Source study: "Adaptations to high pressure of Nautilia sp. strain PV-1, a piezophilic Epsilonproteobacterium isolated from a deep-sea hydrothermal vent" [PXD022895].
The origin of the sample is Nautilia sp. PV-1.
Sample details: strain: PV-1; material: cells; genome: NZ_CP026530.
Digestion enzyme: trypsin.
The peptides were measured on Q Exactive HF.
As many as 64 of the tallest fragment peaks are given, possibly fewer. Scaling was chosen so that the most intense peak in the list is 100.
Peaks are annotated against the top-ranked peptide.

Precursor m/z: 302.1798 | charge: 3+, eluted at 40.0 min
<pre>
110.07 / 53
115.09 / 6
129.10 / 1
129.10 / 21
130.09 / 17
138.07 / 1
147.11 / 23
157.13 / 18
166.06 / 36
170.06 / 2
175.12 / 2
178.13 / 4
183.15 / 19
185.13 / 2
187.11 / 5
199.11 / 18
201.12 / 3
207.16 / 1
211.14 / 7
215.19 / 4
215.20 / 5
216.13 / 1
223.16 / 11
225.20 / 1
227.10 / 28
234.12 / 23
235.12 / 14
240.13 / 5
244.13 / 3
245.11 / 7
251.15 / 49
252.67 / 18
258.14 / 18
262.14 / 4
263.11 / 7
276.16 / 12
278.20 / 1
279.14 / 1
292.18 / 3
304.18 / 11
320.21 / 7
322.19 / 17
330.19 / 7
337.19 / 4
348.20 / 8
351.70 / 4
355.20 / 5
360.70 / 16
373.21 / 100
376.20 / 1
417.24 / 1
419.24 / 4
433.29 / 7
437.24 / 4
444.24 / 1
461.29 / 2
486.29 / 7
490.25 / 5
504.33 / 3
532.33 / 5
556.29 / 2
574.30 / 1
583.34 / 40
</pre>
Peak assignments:
y1 +K: 147.11
y2 +E: 276.16
y3 +P: 373.21
y3^2+: 187.11
y4 +L: 486.29
y5 +P: 583.34
y5^2+: 292.18
y6^2+ +H: 360.70
y7^2+ +I: 417.24
b2 +AI: 185.13
b3 +H: 322.19
b4 +P: 419.24
b5 +L: 532.33
y1-H2O: 129.10
y1-NH3: 130.09
y2-H2O: 258.14
y3-H2O: 355.20
y6-H2O^2+: 351.70
b3-H2O: 304.18
a2: 157.13
a5: 504.33
int. PL-CO: 183.15
int. PE-CO: 199.11
int. PL: 211.14
int. IH-CO: 223.16
int. PE: 227.10
int. HP: 235.12
int. IH: 251.15
int. IHP: 348.20
int. PLPE: 437.24
int. IHPL: 461.29
H immonium: 110.07
Match: AIHPLPEK, 99%
Explained intensity: 76%
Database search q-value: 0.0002